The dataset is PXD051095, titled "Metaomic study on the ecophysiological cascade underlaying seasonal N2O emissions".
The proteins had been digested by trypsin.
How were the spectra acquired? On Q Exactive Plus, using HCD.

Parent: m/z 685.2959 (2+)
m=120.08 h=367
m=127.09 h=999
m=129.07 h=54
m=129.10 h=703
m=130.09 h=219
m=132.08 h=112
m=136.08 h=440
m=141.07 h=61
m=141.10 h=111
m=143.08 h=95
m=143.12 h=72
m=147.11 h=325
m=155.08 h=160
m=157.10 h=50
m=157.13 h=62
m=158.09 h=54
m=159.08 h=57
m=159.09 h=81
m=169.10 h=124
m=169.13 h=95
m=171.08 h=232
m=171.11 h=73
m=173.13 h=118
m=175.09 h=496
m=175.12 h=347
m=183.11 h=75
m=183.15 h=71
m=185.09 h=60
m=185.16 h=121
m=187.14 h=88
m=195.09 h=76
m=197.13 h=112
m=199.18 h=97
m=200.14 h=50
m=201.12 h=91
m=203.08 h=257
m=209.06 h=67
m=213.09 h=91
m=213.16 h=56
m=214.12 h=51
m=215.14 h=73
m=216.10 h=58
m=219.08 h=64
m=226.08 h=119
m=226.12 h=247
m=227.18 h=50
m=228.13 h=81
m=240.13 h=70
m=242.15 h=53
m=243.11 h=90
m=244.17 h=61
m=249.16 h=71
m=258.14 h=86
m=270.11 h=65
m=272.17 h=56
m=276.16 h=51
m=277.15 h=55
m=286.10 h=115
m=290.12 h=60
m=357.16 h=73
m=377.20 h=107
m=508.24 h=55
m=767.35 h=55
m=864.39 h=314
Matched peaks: 147.11 = y_1 +K, 276.16 = y_2 +E, 377.20 = y_3 +T, 508.24 = y_4 +M, 767.35 = y_7 +GAM, 864.39 = y_8 +P, 203.08 = b_2 +AM, 290.12 = b_3 +S, 129.10 = y_1-H2O, 130.09 = y_1-NH3, 258.14 = y_2-H2O, 175.09 = a_2, 226.12 = internal PGA, 270.11 = internal DPG, 357.16 = internal PGAM
Candidates: {"AMSTDPGAMMTEK": "99%"}
Elemental formula: C54H92N14O21S3; Error: +3.6 ppm; Share of listed intensity explained: 35%; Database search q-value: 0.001; Protein: Putative 3-hydroxybutyryl-CoA dehydratase (BN381_400021, R4Z1A1); Residues the ladder does not order: A1-M2, T4-D5, G7-M9